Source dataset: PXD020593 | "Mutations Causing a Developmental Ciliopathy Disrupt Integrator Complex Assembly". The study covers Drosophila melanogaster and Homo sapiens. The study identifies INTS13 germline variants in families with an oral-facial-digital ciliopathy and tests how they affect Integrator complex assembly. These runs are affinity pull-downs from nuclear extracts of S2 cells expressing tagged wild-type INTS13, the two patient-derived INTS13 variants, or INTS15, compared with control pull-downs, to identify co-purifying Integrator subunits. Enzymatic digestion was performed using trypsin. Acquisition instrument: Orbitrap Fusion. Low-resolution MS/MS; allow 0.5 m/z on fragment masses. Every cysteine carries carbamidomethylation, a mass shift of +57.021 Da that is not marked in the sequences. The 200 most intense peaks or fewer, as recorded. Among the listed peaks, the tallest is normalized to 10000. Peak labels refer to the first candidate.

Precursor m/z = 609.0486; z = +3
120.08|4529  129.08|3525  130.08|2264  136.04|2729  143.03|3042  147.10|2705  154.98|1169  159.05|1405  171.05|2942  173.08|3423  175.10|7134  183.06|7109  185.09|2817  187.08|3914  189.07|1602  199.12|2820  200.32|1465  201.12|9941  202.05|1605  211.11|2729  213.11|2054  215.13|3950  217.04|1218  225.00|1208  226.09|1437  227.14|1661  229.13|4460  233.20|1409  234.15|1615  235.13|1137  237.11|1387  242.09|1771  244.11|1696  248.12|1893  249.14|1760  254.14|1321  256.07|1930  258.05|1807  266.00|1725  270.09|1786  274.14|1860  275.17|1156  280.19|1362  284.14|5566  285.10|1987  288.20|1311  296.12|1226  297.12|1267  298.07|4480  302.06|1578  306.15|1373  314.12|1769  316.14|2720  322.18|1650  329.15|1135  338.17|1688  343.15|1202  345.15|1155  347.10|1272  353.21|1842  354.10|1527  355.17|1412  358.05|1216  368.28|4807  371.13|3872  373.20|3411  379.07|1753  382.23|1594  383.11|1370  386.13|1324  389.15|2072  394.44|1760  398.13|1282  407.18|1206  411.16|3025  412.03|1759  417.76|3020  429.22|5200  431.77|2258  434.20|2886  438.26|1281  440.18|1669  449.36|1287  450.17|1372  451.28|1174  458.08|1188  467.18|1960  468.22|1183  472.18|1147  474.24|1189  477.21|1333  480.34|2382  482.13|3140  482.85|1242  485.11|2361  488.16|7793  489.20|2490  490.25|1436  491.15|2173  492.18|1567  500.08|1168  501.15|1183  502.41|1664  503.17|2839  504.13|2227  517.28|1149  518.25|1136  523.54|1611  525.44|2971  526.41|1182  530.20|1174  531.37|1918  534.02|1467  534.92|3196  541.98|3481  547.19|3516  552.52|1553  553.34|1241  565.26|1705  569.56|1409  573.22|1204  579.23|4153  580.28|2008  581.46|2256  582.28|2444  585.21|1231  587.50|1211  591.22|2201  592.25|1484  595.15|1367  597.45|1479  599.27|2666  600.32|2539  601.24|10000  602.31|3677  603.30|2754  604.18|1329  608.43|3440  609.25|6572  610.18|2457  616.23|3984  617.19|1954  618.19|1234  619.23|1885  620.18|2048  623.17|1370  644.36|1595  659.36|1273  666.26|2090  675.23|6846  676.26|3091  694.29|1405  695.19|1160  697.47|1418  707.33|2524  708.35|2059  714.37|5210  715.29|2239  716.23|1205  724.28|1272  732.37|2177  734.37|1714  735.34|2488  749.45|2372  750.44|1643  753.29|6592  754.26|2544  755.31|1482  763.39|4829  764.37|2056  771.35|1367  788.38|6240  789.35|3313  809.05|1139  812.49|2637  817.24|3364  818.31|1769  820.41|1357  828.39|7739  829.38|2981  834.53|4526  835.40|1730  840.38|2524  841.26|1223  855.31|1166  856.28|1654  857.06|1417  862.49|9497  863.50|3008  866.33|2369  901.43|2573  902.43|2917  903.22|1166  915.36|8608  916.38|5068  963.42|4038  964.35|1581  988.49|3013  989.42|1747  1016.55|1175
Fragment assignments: y1 +K (147.10) | y3 +LS (347.10) | y5 +GV (503.17) | y6 +Y (666.26) | y7 +S (753.29) | y8 +I (866.33) | y9 +P (963.42) | y9^2 (482.13) | y14^2 (771.35) | y15^2 +L (828.39) | b2 +LG (171.05) | b3 +L (284.14) | b7 (763.39) | b8 +V (862.49) | b8^2 (431.77) | b9^2 +P (480.34) | a2 (143.03) | a3 (256.07) | imm Y (136.04) | y7+i (754.26) | b7+i (764.37) | b8+i (863.50) | y9+i (964.35)
Best match: LGLLRPIVPISYGVLSK (confidence 0.99)
Modified residues: none
Calculated monoisotopic mass: 1824.1237 Da
Error: +0.2 ppm
Explained intensity: 16%
Protein match: Rabconnectin-3B, isoform A (Rbcn-3B, Q9W543)
Organism: Drosophila melanogaster
Measured neutral mass: 1824.124 Da
Stretches of unproven order: L1-G2, L4-I7, G13-V14, L15-S16